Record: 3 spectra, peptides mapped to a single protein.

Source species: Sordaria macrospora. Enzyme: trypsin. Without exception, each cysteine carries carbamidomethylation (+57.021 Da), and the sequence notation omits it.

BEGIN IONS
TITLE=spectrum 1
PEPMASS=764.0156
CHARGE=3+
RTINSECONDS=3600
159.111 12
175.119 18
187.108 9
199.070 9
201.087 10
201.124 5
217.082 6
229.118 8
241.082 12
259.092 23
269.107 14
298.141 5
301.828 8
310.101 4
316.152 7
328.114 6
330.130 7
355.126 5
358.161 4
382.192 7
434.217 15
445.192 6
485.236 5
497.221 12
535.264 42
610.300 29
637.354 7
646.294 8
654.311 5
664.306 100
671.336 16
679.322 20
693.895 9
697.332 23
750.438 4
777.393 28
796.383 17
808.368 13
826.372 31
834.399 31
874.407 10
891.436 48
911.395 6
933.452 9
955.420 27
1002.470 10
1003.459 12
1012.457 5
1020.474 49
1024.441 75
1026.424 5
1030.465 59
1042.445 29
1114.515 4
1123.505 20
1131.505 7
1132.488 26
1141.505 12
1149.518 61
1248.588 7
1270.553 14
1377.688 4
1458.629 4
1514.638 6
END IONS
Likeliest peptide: HMIDLSEESVEENIETCVR
ID confidence: almost certain, 99%
What each peak is: y5 664.306 | b9-18 1024.441 | y9 1149.518 | y8 1020.474 | y7 891.436 | y4 535.264 | b7 826.372 | b5 610.300 | b9 1042.445 | y6 777.393 | b8 955.420 | y9-17 1132.488 | b6 697.332 | EE internal 259.092 | b6-18 679.322 | b10-18 1123.505 | y1 175.119 | y3 434.217 | b2 269.107 | b11 1270.553 | b7-18 808.368 | y8-17 1003.459 | b10 1141.505 | b4 497.221 | EE-18 internal 241.082 | SV-28 internal 159.111 | y7-17 874.407 | y8-18 1002.470 | SE-18 internal 199.070 | SV internal 187.108 | y5-18 646.294 | ID internal 229.118 | y10 1248.588 | b3 382.192 | DLS internal 316.152 | y9-18 1131.505 | SE internal 217.082 | DLSE internal 445.192 | LS internal 201.124 | DLS-18 internal 298.141 | VEE internal 358.161

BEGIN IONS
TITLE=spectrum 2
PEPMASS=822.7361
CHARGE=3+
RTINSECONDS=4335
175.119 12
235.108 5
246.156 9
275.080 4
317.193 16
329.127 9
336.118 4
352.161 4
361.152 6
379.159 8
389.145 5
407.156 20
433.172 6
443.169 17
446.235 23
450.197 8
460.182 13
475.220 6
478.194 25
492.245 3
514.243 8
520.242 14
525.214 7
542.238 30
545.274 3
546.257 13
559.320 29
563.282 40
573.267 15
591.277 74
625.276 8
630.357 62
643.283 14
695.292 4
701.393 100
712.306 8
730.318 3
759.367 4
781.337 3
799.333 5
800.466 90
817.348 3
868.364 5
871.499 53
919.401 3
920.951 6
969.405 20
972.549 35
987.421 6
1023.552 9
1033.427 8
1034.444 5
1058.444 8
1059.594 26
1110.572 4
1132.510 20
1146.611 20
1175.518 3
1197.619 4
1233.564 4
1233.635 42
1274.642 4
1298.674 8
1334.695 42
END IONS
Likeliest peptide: AN[Deamidated]GYAIPACNVTSSSTAVAALEAAR
ID confidence: highly likely, 95%
What each peak is: y7 701.393 | y8 800.466 | b6 591.277 | y6 630.357 | y9 871.499 | y14 1334.695 | y13 1233.635 | a6 563.282 | y10 972.549 | PACNV internal 542.238 | y5 559.320 | b5 478.194 | y4 446.235 | b4 407.156 | y12 1146.611 | b11 1132.510 | PACN internal 443.169 | y3 317.193 | b6-18 573.267 | PACNVT internal 643.283 | b5-18 460.182 | y1 175.119 | PAC internal 329.127 | y2 246.156 | a4 379.159 | a5 450.197 | b4-18 389.145 | YA internal 235.108 | N[Deamidated]GY internal 336.118 | b8 759.367 | b12 1233.564 | CN internal 275.080 | b9 919.401

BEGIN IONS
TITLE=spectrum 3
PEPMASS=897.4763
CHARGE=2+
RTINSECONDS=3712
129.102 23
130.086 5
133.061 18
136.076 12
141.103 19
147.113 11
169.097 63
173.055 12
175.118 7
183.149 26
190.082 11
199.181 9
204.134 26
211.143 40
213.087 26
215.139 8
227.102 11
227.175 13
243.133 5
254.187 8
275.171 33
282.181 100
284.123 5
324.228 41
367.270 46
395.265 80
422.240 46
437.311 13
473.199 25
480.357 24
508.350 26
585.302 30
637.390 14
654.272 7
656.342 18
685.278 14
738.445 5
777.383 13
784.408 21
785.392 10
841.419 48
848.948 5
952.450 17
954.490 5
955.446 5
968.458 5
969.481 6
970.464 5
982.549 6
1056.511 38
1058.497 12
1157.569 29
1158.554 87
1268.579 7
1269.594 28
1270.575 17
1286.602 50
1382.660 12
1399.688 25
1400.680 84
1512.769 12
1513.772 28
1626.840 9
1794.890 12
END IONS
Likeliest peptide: APIILQ[Deamidated]TSQGGAAYFAGK
ID confidence: almost certain, 98%
What each peak is: b3 282.181 | b4 395.265 | b2 169.097 | y13 1286.602 | y9 841.419 | a4 367.270 | y4 422.240 | PII internal 324.228 | PI internal 211.143 | y11 1056.511 | y3 275.171 | y5 585.302 | y12 1157.569 | y2 204.134 | PI-28 internal 183.149 | b5 508.350 | y14 1399.688 | a5 480.357 | y1-18 129.102 | a2 141.103 | y6 656.342 | y10-17 952.450 | b6 637.390 | II internal 227.175 | PIIL internal 437.311 | y15 1512.769 | immonium Y 136.076 | y14-17 1382.660 | y1 147.113 | II-28 internal 199.181 | a3 254.187 | LQ[Deamidated]-28 internal 215.139 | y13-18 1268.579 | y10 969.481 | b7 738.445 | LQ[Deamidated] internal 243.133 | y1-17 130.086

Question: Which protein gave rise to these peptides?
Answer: Fructose-bisphosphate aldolase (SMACR_08213, A0A8S8ZDL3).

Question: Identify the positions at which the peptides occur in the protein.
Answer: ANGYAIPACNVTSSSTAVAALEAAR (28-52), APIILQTSQGGAAYFAGK (56-73), HMIDLSEESVEENIETCVR (144-162).

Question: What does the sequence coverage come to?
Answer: Coverage 17% (62/362 residues).